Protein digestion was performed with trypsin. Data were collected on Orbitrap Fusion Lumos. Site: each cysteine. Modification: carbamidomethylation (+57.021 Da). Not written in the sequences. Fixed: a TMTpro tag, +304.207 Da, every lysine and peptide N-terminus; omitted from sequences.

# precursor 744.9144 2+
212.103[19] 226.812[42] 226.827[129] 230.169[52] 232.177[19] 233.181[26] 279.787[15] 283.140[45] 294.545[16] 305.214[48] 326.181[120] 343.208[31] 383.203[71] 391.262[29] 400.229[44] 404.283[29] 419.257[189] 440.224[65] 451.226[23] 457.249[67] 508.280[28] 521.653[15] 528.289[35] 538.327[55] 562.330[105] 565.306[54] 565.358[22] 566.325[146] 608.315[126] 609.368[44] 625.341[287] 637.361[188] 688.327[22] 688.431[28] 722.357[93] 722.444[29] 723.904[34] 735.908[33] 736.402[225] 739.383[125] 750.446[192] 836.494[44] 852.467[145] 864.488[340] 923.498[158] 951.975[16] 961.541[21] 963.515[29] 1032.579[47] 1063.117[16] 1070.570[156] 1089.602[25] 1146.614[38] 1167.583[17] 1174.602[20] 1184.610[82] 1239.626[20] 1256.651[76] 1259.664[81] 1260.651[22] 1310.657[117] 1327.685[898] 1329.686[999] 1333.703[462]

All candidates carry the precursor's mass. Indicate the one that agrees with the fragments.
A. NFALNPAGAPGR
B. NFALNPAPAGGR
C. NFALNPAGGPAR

Candidate C. Matched b and y ions by option: 16 for A, 14 for B and 18 for C.

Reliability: confident
What each peak is: 212.103 [int. NP], 283.140 [int. NPA], 305.214 [tag ion], 326.181 [y3-NH3], 343.208 [y3], 383.203 [y4-NH3], 391.262 [a1], 400.229 [y4], 419.257 [b1], 440.224 [y5-NH3], 451.226 [int. PAGGPA], 457.249 [y5], 528.289 [y6], 538.327 [a2], 566.325 [b2], 608.315 [y7-NH3], 609.368 [a3], 625.341 [y7], 637.361 [b3], 722.357 [y8-NH3], 735.908 [prec-H2O^2], 736.402 [prec-NH3^2], 739.383 [y8], 750.446 [b4], 836.494 [a5], 852.467 [y9], 864.488 [b5], 923.498 [y10], 961.541 [b6], 1032.579 [b7], 1070.570 [y11], 1089.602 [b8], 1146.614 [b9]